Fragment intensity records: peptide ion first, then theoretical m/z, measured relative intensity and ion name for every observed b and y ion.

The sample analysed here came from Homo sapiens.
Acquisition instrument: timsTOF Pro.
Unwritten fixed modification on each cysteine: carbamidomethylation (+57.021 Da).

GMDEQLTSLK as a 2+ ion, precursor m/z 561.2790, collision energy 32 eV
448.2766 2839 y4 | 561.3607 4939 y5 | 689.4192 7593 y6
818.4618 4568 y7 | 933.4888 10000 y8

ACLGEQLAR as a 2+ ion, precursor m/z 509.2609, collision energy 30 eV
232.0750 8389 b2 | 359.2401 6260 y3 | 487.2987 4324 y4
616.3413 3420 y5 | 673.3628 8579 y6 | 786.4468 10000 y7

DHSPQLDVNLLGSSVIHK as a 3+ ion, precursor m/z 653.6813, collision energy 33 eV
283.1219 3708 b5^2 | 397.1774 6099 b7^2 | 420.7505 4438 y8^2
477.2926 7998 y9^2 | 503.7331 7124 b9^2 | 560.2751 3513 b10^2
565.2365 4634 b5 | 583.3562 439 y5 | 583.8482 4927 y11^2
670.3882 3562 y6 | 678.3206 5220 b6 | 727.4097 10000 y7
793.3475 5415 b7 | 840.4938 5952 y8 | 853.9754 3611 y16^2
892.4159 3220 b8 | 953.5778 3804 y9 | 1006.4589 3123 b9
1119.5430 1415 b10

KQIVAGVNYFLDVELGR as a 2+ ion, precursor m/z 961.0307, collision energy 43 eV
345.2245 3721 y3 | 370.2449 3567 b3 | 469.3133 2480 b4
474.2671 3877 y4 | 540.3504 1976 b5 | 573.3355 4224 y5
597.3719 2869 b6 | 688.3624 1589 y6 | 696.4403 10000 b7
801.4465 3760 y7 | 810.4832 2559 b8 | 948.5149 1202 y8
1225.6212 2712 y10 | 1324.6896 3062 y11 | 1381.7111 1008 y12
1452.7482 814 y13 | 1551.8165 3257 y14 | 1664.9006 1783 y15

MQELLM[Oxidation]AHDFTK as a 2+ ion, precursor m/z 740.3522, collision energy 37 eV
389.1489 8262 b3 | 502.2330 6260 b4 | 510.2558 8955 y4
647.3148 10000 y5 | 718.3519 9307 y6 | 833.3896 5044 b7
865.3873 7393 y7 | 978.4713 4783 y8 | 1085.4755 8350 b9
1091.5554 8955 y9 | 1220.5980 6348 y10 | 1232.5438 5220 b10

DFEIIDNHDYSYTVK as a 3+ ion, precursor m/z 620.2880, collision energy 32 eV
347.2289 5703 y3 | 392.1452 6074 b3 | 563.7618 7188 y9^2
621.2753 7778 y10^2 | 677.8173 8442 y11^2 | 734.3594 6445 y12^2
760.3876 4370 y6 | 798.8807 10000 y13^2 | 875.4146 2520 y7

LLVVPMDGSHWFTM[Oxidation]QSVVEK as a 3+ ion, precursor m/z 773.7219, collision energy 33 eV
276.1554 1868 y2 | 326.2438 7046 b3 | 375.2238 6626 y3
425.3122 5664 b4 | 474.2922 3193 y4 | 561.3243 3555 y5
768.4324 5962 b7 | 776.3666 5239 y13^2 | 815.8915 5601 b14^2
879.9207 9697 b15^2 | 923.4368 542 b16^2 | 947.9268 10000 y16^2
997.4609 4639 y17^2 | 1046.9951 2891 y18^2 | 1049.5448 3013 b10
1087.0265 3735 b19^2 | 1103.5372 3735 y19^2

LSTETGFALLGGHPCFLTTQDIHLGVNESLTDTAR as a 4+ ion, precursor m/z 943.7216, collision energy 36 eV
431.2137 6484 b4 | 532.2613 10000 b5 | 563.2784 6172 y5
676.3624 5469 y6 | 706.8600 9141 y13^2 | 736.3512 4375 b7
763.3945 9844 y7 | 763.4021 7109 y14^2 | 771.3745 6016 b15^2
807.3883 6875 b8 | 884.9448 9375 y16^2 | 920.4724 4922 b9
935.4687 7812 y17^2 | 1006.4800 5469 y9 | 1033.5564 6484 b10
1105.5483 6797 y10 | 1116.0687 7891 y20^2 | 1124.0411 7266 b21^2
1162.5698 5859 y11 | 1180.5833 703 b22^2 | 1244.6105 4297 y22^2
1370.1614 3828 y25^2

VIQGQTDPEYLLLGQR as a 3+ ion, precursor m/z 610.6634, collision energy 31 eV
360.1990 4827 y3 | 473.2831 10000 y4 | 544.8086 3694 y9^2
586.3671 5518 y5 | 699.4512 3103 y6 | 742.3730 5122 b7
862.5145 936 y7 | 968.4684 6997 b9 | 1088.6099 2168 y9

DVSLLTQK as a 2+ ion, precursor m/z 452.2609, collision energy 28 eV
215.1026 1715 b2 | 275.1714 1277 y2 | 376.2191 122 y3
415.2187 681 b4 | 489.3031 2251 y4 | 528.3028 730 b5
602.3872 2227 y5 | 689.4192 10000 y6 | 757.4091 1119 b7
788.4876 316 y7

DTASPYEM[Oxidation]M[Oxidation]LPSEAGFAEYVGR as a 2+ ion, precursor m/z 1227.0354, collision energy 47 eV
331.2088 10000 y3 | 494.2722 7178 y4 | 635.2672 8018 b6
764.3098 5342 b7 | 898.4418 8550 y8 | 911.3452 5420 b8
1171.4646 9849 b10 | 1185.5535 2595 y11 | 1282.6062 4656 y12